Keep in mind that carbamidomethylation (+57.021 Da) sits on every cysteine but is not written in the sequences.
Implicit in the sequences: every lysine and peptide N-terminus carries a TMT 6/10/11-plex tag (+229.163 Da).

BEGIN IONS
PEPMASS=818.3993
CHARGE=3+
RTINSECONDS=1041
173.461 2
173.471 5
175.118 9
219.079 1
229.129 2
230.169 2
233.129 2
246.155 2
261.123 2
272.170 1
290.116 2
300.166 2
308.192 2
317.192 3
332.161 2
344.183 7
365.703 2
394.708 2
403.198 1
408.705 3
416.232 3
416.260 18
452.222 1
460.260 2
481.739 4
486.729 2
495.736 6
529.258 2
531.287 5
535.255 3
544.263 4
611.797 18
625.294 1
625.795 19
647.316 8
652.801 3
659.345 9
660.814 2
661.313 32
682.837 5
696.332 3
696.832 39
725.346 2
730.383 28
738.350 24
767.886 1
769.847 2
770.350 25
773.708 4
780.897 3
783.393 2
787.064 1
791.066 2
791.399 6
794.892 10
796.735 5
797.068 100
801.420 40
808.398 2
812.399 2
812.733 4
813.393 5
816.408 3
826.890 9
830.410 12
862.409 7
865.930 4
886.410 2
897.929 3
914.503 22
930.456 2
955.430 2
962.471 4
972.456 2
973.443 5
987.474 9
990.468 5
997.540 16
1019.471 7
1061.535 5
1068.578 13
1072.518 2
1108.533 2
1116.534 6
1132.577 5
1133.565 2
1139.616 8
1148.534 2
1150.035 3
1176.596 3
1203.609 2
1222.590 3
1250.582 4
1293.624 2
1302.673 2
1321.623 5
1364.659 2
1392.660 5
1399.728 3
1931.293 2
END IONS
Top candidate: ADRDESSPYAAM[+15.9949]LAAQDVAAR
How sure: 0.99
Elemental formula: C99[13C]4H166N29[15N]O37S; Explained intensity: 75%; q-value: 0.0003; From protein: 40S ribosomal protein S14-like protein (CTHT_0071230, G0SFL1); Position in protein: 63-83; Taxon: Chaetomium thermophilum
Marked peaks:
| m/z | ion |
|---|---|
| 175.12 | y1 |
| 246.16 | y2 |
| 317.19 | y3 |
| 416.26 | y4 |
| 531.29 | y5 |
| 659.35 | y6 |
| 730.38 | y7 |
| 801.42 | y8 |
| 914.50 | y9 |
| 1061.54 | y10 |
| 1132.58 | y11 |
| 1203.61 | y12 |
| 416.23 | b2 |
| 344.18 | b4(2+) |
| 816.41 | b5 |
| 408.71 | b5(2+) |
| 452.22 | b6(2+) |
| 990.47 | b7 |
| 495.74 | b7(2+) |
| 544.26 | b8(2+) |
| 1250.58 | b9 |
| 625.80 | b9(2+) |
| 1321.62 | b10 |
| 661.31 | b10(2+) |
| 1392.66 | b11 |
| 696.83 | b11(2+) |
| 770.35 | b12(2+) |
| 826.89 | b13(2+) |
| 862.41 | b14(2+) |
| 897.93 | b15(2+) |
| 1019.47 | b17(2+) |
| 229.13 | y2-NH3 |
| 300.17 | y3-NH3 |
| 997.54 | y10-CH4SO |
| 1068.58 | y11-CH4SO |
| 1139.62 | y12-CH4SO |
| 1302.67 | y13-CH4SO |
| 1399.73 | y14-CH4SO |
| 886.41 | b6-NH3 |
| 972.46 | b7-H2O |
| 973.44 | b7-NH3 |
| 486.73 | b7-H2O(2+) |
| 535.26 | b8-H2O(2+) |
| 652.80 | b10-NH3(2+) |
| 962.47 | a7 |
| 1222.59 | a9 |
| 1293.62 | a10 |
| 1364.66 | a11 |
| 797.07 | parent-CH4SO(3+) |
| 812.40 | parent-H2O(3+) |
| 812.73 | parent-NH3(3+) |
| 219.08 | int AM[+15.9949] |
| 233.13 | int PY-CO |
| 261.12 | int PY |
| 290.12 | int AAM[+15.9949] |
| 332.16 | int PYA |
| 403.20 | int PYAA |
| 230.17 | tag ion |

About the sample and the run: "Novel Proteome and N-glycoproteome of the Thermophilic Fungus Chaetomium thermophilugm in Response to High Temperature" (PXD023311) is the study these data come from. The sample material stems from Thermochaetoides thermophila. Experimental condition: strain: CGMCC 3.17990; material: mycelium; medium: CCM medium; time: 3 days growth; temperature: 30, 50 and 55 °C mixed in one TMT set; fraction: 11. Proteins were subjected to digestion with trypsin. For these measurements the instrument was Q Exactive Plus and fragmentation was done by HCD.